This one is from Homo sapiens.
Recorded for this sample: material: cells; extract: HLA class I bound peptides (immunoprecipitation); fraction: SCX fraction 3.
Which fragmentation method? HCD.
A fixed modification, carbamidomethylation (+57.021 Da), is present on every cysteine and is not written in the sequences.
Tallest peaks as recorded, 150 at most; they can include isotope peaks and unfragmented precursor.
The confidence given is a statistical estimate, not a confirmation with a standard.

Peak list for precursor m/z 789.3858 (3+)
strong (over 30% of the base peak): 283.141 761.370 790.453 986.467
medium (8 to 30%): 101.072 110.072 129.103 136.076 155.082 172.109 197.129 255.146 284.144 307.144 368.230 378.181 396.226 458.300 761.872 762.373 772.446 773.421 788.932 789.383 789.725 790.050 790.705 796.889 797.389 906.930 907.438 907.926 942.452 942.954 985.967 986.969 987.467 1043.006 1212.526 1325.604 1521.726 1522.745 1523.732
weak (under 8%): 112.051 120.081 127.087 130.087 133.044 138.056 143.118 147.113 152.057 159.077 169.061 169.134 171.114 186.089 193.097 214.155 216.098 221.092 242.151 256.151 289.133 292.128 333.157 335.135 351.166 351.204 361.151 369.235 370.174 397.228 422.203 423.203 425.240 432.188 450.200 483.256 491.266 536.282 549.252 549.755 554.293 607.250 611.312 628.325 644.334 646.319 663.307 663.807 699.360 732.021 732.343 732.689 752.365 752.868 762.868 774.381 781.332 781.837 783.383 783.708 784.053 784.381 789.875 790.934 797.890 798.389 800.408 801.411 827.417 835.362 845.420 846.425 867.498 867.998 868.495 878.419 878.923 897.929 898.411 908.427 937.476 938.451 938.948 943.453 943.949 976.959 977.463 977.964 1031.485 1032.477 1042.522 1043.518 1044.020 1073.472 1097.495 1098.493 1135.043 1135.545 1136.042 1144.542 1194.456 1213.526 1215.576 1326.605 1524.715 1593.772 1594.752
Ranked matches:
1. PGQISAGYAPVLDCHTAHIACK, 99%
Mods: only the fixed ones
Chemical formula: C102H160N30O31S2
Calculated monoisotopic mass: 2365.1307 Da
Mass error: +2.0 ppm
Cleavages seen: 20 of 21
Protein: Elongation factor 1-alpha 1 (EEF1A1, P68104)
Taxon: Homo sapiens
Order taken from the database: P10-V11
What each peak is: 147.113 y1, 307.144 y2, 378.181 y3, 491.266 y4, 628.325 y5, 699.360 y6, 800.408 y7, 937.476 y8, 1097.495 y9, 549.252 y9(2+), 1212.526 y10, 1325.604 y11, 663.307 y11(2+), 1521.726 y13, 761.370 y13(2+), 796.889 y14(2+), 878.419 y15(2+), 906.930 y16(2+), 985.967 y18(2+), 1135.043 y21(2+), 155.082 b2, 283.141 b3, 396.226 b4, 483.256 b5, 554.293 b6, 611.312 b7, 774.381 b8, 845.420 b9, 938.451 b18(2+), 129.103 y1-H2O, 130.087 y1-NH3, 289.133 y2-H2O, 361.151 y3-NH3, 752.365 y13-H2O(2+), 897.929 y16-H2O(2+), 898.411 y16-NH3(2+), 976.959 y18-H2O(2+), 977.463 y18-NH3(2+), 536.282 b6-H2O, 127.087 a2, 255.146 a3, 368.230 a4, 783.383 parent-H2O(3+), 783.708 parent-NH3(3+), 789.383 parent(3+), 159.077 SA internal, 169.134 PV-CO internal, 186.089 GQ internal, 193.097 GY-CO internal, 197.129 PV internal, 214.155 QI-CO internal, 216.098 SAG internal, 221.092 GY internal, 242.151 QI internal, 292.128 AGY internal, 425.240 PVLD internal, 101.072 imm Q, 110.072 imm H, 133.044 imm C(cam), 136.076 imm Y, 256.151 a3+i, 284.144 b3+i, 369.235 a4+i, 397.228 b4+i, 549.755 y9(2+)+i, 663.807 y11(2+)+i, 752.868 y13-H2O(2+)+i, 761.872 y13(2+)+i, 762.373 y13(2+)+2i, 789.725 parent(3+)+i, 797.389 y14(2+)+i, 797.890 y14(2+)+2i, 798.389 y14(2+)+3i, 801.411 y7+i, 846.425 b9+i, 878.923 y15(2+)+i, 907.438 y16(2+)+i, 938.948 b18(2+)+i, 977.964 y18-NH3(2+)+i, 986.467 y18(2+)+i, 986.969 y18(2+)+2i, 987.467 y18(2+)+3i, 1098.493 y9+i, 1135.545 y21(2+)+i, 1136.042 y21(2+)+2i, 1213.526 y10+i, 1326.605 y11+i